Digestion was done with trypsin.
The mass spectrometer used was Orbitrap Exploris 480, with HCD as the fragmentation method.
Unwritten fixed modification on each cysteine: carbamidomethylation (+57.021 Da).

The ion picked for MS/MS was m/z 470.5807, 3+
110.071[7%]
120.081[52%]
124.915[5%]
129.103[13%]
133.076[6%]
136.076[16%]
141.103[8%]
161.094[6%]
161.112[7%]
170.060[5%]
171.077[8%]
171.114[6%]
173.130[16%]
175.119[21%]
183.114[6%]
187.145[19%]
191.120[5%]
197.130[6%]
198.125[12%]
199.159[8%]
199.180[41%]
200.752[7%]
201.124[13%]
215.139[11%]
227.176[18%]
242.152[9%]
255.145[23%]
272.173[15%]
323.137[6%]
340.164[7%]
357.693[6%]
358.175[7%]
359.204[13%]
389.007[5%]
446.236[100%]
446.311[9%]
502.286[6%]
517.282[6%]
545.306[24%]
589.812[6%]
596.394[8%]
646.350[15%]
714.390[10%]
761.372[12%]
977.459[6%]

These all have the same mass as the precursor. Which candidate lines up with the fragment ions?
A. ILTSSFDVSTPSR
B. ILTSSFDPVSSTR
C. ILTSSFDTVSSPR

ILTSSFDTVSSPR, listed as C. The counts of b and y ions that match are 6 for A, 5 for B and 9 for C.

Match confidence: 0.99
Labelled peaks: 120.081: imm(F), 173.130: internal TV-CO, 175.119: y(1), 183.114: internal TV-H2O, 187.145: internal LT-CO, 197.130: internal LT-H2O, 199.180: a(2), 201.124: internal TV, 215.139: internal LT, 227.176: b(2), 255.145: y(2)-NH3, 272.173: y(2), 359.204: y(3), 446.236: y(4), 502.286: b(5), 545.306: y(5), 646.350: y(6), 761.372: y(7), 977.459: y(9)-H2O